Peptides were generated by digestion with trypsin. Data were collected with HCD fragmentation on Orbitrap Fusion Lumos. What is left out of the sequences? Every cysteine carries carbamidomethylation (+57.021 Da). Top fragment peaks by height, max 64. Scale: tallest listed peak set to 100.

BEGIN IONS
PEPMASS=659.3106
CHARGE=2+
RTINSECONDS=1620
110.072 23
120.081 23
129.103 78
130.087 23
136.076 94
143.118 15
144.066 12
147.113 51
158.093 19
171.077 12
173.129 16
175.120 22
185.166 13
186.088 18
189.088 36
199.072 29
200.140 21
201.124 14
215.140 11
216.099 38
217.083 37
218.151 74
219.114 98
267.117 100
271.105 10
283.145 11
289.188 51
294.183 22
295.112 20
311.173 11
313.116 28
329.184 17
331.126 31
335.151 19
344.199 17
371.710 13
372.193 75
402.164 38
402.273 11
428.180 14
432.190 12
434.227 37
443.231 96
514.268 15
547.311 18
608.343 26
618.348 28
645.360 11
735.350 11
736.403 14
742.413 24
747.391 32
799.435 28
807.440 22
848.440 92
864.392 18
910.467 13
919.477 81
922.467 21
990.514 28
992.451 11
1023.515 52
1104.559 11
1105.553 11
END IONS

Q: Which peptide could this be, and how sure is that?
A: YMTDAQGSAVFK (prob. 0.99)

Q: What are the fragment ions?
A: 267.117: a2; 136.076: imm. Y; 129.103: y1-H2O; 1023.515: y10; 147.113: y1; 216.099: internal GSA; 608.343: y6; 120.081: imm. F; 130.087: y1-NH3; 294.183: y2; 807.440: y8; 922.467: y9; 295.112: b2; 736.403: y7

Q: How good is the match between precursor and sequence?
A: Calc. m/z 659.3108, error -0.3 ppm.

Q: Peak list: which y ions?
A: y1, y2, y6, y7, y8, y9 and y10.